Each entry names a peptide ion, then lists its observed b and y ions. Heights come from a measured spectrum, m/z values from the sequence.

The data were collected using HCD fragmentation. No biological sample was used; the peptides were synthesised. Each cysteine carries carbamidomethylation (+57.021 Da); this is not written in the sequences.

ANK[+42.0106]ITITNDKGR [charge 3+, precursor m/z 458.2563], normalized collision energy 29
175.119	5 y1
180.621	1 y3(2+)
186.087	16 b2
232.140	6 y2
295.156	4 y5(2+)
345.680	34 y6(2+)
356.193	44 b3
360.235	21 y3
402.222	25 y7(2+)
452.746	100 y8(2+)
469.277	3 b4
475.262	11 y4
509.288	57 y9(2+)
570.325	4 b5
589.305	23 y5
594.341	31 y10(2+)
599.825	9 b11(2+)
651.362	7 y11(2+)
690.353	75 y6
803.437	24 y7
904.485	46 y8
1017.569	7 y9

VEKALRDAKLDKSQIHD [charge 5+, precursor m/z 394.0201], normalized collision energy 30
134.045	60 y1
229.118	30 b2
271.104	100 y2
319.166	20 y8(3+)
357.213	10 b3
361.865	9 y9(3+)
364.190	36 y6(2+)
384.188	18 y3
385.544	41 y10(3+)
406.735	51 b7(2+)
421.704	32 y7(2+)
428.250	10 b4
442.253	12 b8(2+)
478.246	61 y8(2+)
506.301	43 b9(2+)
513.614	19 y13(3+)
537.293	62 y14(3+)
577.812	8 y10(2+)
599.278	70 y5
713.376	27 y12(2+)
727.373	19 y6
842.400	15 y7

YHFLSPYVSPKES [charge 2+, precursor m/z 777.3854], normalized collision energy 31
301.130	100 b2
363.187	8 y3
448.198	49 b3
460.240	37 y4
547.272	22 y5
561.282	9 b4
646.341	4 y6
648.314	15 b5
695.854	9 y12(2+)
906.457	20 y8
908.430	4 b7
993.489	17 y9
1007.499	8 b8
1094.531	6 b9
1106.573	16 y10
1253.641	33 y11